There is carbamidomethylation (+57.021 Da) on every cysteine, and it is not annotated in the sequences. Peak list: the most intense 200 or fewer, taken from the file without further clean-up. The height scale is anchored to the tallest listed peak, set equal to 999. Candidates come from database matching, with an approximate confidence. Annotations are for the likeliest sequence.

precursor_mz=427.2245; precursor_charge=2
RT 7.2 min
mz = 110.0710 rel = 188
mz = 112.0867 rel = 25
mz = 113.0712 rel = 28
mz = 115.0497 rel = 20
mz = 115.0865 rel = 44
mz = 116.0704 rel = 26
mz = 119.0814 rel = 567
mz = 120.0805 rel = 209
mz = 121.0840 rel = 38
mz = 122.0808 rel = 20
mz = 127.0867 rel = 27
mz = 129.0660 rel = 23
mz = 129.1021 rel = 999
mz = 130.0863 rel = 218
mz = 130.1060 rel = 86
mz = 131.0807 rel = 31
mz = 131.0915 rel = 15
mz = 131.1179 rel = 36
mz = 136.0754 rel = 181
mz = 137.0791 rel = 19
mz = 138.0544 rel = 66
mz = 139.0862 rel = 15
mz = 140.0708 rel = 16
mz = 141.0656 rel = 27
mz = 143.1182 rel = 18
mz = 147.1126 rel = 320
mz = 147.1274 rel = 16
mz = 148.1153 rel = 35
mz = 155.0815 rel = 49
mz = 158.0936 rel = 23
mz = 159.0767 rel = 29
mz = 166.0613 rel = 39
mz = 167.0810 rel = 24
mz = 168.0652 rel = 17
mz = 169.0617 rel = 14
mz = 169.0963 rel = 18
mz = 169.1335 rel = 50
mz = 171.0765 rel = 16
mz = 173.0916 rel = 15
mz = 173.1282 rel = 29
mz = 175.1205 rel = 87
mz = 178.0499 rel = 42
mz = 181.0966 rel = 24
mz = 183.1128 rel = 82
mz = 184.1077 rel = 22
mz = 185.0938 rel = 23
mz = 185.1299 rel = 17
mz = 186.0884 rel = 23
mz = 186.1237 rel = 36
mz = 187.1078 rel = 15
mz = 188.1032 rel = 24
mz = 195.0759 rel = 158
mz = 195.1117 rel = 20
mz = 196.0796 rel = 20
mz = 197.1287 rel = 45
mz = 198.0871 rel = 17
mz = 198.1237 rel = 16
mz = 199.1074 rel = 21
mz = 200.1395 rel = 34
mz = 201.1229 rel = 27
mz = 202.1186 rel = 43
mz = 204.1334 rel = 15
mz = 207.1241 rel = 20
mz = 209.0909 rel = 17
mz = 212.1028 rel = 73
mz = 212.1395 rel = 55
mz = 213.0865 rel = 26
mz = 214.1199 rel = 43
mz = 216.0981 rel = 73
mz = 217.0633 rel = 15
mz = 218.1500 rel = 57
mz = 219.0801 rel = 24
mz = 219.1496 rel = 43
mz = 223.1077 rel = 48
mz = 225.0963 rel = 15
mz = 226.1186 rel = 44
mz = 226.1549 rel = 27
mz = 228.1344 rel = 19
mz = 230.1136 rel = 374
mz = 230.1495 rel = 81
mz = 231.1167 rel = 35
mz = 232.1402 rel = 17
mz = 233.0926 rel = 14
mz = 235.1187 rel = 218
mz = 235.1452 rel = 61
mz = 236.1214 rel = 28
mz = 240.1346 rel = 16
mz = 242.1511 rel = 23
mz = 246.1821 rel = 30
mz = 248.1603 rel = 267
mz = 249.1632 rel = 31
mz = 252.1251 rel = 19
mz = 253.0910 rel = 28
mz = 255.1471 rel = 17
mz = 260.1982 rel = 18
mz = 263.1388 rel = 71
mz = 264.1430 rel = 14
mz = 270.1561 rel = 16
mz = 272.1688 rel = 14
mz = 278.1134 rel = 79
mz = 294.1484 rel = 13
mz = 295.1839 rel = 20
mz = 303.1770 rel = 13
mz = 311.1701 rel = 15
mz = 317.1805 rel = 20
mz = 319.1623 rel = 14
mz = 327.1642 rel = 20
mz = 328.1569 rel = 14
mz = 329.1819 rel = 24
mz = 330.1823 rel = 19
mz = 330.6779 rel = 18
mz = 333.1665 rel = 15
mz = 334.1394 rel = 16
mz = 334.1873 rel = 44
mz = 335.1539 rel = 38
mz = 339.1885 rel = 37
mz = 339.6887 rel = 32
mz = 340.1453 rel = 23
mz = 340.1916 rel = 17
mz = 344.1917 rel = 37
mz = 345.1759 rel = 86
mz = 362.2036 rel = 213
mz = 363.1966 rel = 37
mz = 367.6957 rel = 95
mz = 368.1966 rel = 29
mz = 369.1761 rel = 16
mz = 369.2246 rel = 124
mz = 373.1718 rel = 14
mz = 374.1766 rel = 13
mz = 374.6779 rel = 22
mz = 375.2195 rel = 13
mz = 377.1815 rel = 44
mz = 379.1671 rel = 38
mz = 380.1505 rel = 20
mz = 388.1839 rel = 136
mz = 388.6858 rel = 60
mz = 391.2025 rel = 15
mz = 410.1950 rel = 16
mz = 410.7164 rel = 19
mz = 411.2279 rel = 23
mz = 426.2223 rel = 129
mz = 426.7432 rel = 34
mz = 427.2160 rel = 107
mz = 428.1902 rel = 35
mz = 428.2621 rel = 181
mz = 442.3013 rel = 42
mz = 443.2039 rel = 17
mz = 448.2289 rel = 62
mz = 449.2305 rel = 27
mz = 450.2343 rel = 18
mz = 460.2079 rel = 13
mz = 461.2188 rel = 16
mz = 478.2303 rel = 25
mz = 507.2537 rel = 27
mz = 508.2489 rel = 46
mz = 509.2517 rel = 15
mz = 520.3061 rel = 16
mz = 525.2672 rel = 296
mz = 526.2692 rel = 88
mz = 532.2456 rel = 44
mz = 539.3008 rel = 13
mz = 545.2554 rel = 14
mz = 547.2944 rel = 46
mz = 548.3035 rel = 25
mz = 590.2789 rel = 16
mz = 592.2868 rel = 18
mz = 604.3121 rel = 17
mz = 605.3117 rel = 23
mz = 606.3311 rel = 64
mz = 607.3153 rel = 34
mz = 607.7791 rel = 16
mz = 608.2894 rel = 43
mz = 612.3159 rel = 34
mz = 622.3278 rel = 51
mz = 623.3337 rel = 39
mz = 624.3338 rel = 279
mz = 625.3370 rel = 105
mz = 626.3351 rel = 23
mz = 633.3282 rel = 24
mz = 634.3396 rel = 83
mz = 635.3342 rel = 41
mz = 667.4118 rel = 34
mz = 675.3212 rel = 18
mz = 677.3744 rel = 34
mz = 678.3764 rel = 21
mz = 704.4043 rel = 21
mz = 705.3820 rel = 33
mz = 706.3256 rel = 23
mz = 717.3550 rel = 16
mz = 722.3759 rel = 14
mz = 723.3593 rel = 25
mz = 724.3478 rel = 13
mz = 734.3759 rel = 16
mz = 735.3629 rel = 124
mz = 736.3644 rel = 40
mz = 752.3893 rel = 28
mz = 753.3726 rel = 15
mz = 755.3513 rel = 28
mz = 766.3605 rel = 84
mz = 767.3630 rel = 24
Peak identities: 147.1126 y1 +K, 248.1603 y2 +T, 362.2036 y3 +N, 525.2672 y4 +Y, 263.1388 y4^2, 624.3338 y5 +V, 752.3893 y6 +Q, 230.1136 b2 +TQ, 329.1819 b3 +V, 129.1021 y1-18, 130.0863 y1-17, 230.1495 y2-18, 344.1917 y3-18, 345.1759 y3-17, 507.2537 y4-18, 734.3759 y6-18, 735.3629 y6-17, 367.6957 y6-18^2, 212.1028 b2-18, 213.0865 b2-17, 311.1701 b3-18, 202.1186 a2, 377.1815 int VYN, 478.2303 int VYNT, 136.0754 immonium Y, 130.1060 y1-18 iso1, 131.0915 y1-17 iso1, 137.0791 immonium Y iso1, 148.1153 y1 iso1, 231.1167 b2 iso1, 249.1632 y2 iso1, 368.1966 y6-18^2 iso1, 526.2692 y4 iso1, 625.3370 y5 iso1, 626.3351 y5 iso2, 736.3644 y6-17 iso1
Shortlist:
1) TQVYNTK (confidence 99%)
Modifications: none
Molecular formula: C37H60N10O13
Calculated monoisotopic mass: 852.4341 Da
Share of listed intensity explained: 41%
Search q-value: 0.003
Observed mass: 852.434 Da

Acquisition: Sample details: organism: human gut metagenome; material: feces (ex vivo cultured gut microbiota). Digestion enzyme: trypsin. The mass spectrometer used was Orbitrap Exploris 480, with HCD as the fragmentation method.